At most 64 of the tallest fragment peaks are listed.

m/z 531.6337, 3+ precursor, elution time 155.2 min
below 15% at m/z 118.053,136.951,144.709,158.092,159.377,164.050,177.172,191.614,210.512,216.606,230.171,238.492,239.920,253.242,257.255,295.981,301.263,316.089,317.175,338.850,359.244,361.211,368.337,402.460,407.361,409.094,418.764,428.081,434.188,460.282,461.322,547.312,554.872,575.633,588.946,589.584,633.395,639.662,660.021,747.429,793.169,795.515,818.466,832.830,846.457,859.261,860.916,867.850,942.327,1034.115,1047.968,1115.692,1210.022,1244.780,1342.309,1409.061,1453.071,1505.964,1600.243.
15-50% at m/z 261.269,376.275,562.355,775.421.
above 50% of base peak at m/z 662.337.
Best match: (tmt)-MVSDIANAWK(tmt) 99%
Mods: a TMT 6/10/11-plex tag on the N-terminus and a TMT 6/10/11-plex tag on K10; Precursor error: -0.3 ppm; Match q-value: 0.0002; Organism: Mytilus galloprovincialis; Neutral mass: 1591.879 Da
Peak labels:
230.171  whole tag
359.244  y(1)-17
361.211  b(1)
376.275  y(1)
460.282  b(2)
547.312  b(3)
562.355  y(2)
633.395  y(3)
662.337  b(4)
747.429  y(4)
775.421  b(5)
818.466  y(5)
846.457  b(6)

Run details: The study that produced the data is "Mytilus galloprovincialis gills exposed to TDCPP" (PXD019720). Sample organism: Mytilus galloprovincialis. Experimental condition: run type: fraction series; material: gills; mixed conditions: control, solvent control (acetone) and TDCPP 10 µg/L at 7 and 28 days; extract: high pH reversed-phase peptide fraction; fraction: fraction 7. Digested with trypsin. Acquired on LTQ Orbitrap Elite.